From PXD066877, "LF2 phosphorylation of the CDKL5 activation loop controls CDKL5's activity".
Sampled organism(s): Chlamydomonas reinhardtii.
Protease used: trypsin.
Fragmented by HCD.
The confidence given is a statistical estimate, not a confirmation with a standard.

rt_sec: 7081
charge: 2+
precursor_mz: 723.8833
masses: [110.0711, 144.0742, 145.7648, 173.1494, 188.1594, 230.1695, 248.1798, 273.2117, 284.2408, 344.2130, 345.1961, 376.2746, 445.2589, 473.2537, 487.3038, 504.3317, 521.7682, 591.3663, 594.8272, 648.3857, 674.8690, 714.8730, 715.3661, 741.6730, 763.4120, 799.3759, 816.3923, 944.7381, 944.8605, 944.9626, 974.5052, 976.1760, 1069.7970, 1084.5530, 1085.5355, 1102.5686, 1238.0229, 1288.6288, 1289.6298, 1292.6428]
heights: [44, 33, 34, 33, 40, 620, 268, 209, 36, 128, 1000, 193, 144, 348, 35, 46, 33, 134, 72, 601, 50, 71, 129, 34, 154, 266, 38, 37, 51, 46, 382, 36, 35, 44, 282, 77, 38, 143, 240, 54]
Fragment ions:
376.2746,y1+
504.3317,y2+
591.3663,y3+
648.3857,y4+
763.4120,y5+
974.5052,y7+
1102.5686,y8+
345.1961,b1+
473.2537,b2+
799.3759,b5+
487.3038,y2-NH3+
1084.5530,y8-H2O+
1085.5355,y8-NH3+
445.2589,a2+
714.8730,precursor-H2O++
715.3661,precursor-NH3++
230.1695,cleaved tag
Best match: [+229.1629]-N[+0.9840]QPNDGSQK[+229.1629] 99%
Mods: a TMT 6/10/11-plex tag on the N-terminus, deamidation on N1 and a TMT 6/10/11-plex tag on K9
Elemental formula: C54[13C]8H101N15[15N]2O22
Calculated monoisotopic mass: 1445.7516 Da
Precursor error: +0.3 ppm
Explained intensity: 72%
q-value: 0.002
Precursor neutral mass: 1445.752 Da
Stretches of unproven order: P3-N4